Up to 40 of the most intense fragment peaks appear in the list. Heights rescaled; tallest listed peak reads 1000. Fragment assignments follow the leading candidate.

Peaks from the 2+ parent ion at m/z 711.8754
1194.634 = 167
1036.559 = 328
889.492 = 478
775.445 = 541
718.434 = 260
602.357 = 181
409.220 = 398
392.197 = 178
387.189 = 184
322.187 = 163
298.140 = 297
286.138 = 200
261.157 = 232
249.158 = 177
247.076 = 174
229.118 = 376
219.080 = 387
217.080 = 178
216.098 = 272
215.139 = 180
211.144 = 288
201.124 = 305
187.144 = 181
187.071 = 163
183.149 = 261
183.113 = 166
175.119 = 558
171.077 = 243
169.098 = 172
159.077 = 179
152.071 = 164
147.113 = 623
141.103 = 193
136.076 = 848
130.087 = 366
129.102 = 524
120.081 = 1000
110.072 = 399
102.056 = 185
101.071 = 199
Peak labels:
175.12: y1
409.22: y3
718.43: y6
775.45: y7
889.49: y8
1036.56: y9
1194.63: y11
229.12: b2
286.14: b3
387.19: b4
392.20: y3-NH3
201.12: a2
159.08: int. GT
183.15: int. PL-CO
211.14: int. PL
120.08: imm(F)
136.08: imm(Y)
Best match: IDGTFNGPLVAYR
How sure: 0.99
Mods: none; Theoretical neutral mass: 1421.7303 Da; Precursor error: +4.2 ppm; Matched intensity: 53%; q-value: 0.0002; From protein: DeHydrogenases, Short chain (CELE_F20G2.2, Q93545); Species: Caenorhabditis elegans; Precursor neutral mass: 1421.736 Da; Residues whose order the peaks leave open: I1-D2, P8-V10, A11-Y12

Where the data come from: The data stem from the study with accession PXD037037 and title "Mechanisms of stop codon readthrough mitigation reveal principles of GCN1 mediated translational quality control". The study covers Caenorhabditis elegans and Homo sapiens. The sample was digested using trypsin. Instrument used: Q Exactive HF. Fragmentation used: HCD.